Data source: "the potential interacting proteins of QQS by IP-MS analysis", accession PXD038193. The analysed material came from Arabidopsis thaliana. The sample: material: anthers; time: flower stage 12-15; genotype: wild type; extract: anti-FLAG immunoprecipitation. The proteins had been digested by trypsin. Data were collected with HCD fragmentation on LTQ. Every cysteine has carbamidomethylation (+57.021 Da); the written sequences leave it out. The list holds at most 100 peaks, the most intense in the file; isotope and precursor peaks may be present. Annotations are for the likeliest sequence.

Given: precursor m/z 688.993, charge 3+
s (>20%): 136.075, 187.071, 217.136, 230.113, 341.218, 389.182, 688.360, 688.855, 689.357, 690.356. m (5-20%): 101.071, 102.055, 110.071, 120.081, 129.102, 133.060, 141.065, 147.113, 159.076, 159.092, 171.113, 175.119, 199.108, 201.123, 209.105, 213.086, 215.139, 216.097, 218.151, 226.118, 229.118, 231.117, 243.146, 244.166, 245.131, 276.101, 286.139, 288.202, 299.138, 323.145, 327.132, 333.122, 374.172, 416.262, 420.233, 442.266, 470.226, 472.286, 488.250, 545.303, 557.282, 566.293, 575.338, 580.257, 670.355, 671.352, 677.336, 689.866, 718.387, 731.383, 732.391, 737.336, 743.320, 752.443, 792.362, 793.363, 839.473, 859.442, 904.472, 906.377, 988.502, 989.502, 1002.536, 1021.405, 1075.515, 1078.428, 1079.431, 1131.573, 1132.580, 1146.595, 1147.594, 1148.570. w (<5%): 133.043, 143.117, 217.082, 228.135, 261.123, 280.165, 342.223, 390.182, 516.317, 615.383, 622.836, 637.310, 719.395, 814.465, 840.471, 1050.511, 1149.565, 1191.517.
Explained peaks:
m/z 175.119: y1 +R
m/z 288.202: y2 +I
m/z 416.262: y3 +Q
m/z 545.303: y4 +E
m/z 731.383: y5 +W
m/z 859.442: y6 +Q
m/z 1075.515: y8 +SE
m/z 637.310: y10^2 +PT
m/z 209.105: b2 +AH
m/z 323.145: b3 +N
m/z 261.123: b5^2 +PT
m/z 677.336: b7 +GV
m/z 792.362: b8 +D
m/z 101.071: imm. Q
m/z 102.055: imm. E
m/z 110.071: imm. H
m/z 159.092: imm. W
m/z 732.391: y5 M+1
m/z 793.363: b8 M+1
Matches:
1. AHNPTGVDPTSEQWEQIR (prob. 99%)
Modified residues: none | Chemical formula: C88H133N27O31 | Theoretical neutral mass: 2063.9661 Da | Share of listed intensity explained: 16% | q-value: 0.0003 | Observed mass: 2063.957 Da | Order not shown by the fragments: A1-H2, P4-T5, G6-V7, P9-T10, S11-E12